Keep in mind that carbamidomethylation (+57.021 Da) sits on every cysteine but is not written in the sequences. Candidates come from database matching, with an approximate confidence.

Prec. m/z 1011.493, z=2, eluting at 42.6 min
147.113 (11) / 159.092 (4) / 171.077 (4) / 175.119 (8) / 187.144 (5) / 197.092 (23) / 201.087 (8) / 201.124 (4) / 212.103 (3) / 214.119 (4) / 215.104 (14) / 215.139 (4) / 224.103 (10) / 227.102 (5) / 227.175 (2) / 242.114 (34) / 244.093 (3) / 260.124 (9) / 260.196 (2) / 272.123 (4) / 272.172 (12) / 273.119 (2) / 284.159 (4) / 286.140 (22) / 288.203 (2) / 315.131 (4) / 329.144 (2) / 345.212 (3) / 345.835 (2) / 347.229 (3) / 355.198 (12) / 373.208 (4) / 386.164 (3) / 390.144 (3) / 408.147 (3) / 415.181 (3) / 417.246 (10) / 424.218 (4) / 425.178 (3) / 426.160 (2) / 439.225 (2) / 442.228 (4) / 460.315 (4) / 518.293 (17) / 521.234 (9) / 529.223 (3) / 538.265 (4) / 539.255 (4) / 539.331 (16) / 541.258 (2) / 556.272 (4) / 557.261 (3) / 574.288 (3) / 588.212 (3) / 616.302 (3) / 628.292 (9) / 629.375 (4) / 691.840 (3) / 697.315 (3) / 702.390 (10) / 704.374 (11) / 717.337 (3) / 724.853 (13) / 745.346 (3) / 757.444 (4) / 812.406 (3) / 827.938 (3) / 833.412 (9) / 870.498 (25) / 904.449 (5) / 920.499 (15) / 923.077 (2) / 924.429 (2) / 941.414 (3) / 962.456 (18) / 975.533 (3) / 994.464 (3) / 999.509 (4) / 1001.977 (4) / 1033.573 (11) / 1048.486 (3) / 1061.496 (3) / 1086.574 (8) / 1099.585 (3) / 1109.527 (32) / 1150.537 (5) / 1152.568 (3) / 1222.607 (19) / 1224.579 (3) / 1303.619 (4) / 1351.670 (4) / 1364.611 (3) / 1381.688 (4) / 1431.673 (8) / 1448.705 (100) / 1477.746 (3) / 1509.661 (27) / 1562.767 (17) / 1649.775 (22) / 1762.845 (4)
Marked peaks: 147.113 = y1; 159.092 = immonium W; 187.144 = internal TL-CO; 201.124 = internal LS; 212.103 = internal NP; 214.119 = internal NV; 215.139 = internal TL; 227.102 = internal PE; 242.114 = b3-H2O; 260.124 = b3; 273.119 = internal TGN; 345.212 = a4; 355.198 = b4-H2O; 373.208 = b4; 417.246 = y4; 442.228 = b5-H2O; 518.293 = y5; 556.272 = b6-H2O; 557.261 = b6-NH3; 574.288 = b6; 704.374 = y6; 724.853 = y12^2; 833.412 = y7; 962.456 = y8; 1109.527 = y9; 1222.607 = y10; 1351.670 = y11; 1431.673 = y12-NH3; 1448.705 = y12; 1562.767 = y13; 1649.775 = y14; 1762.845 = y15
Interpretation: ASTLSNPELFEEWTGNVK
Match confidence: 0.99
Modifications: none; Molecular formula: C90H136N22O31; Calculated mass: 2020.9742 Da; Intensity explained: 50%

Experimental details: Organism: Homo sapiens. The data were collected using HCD fragmentation.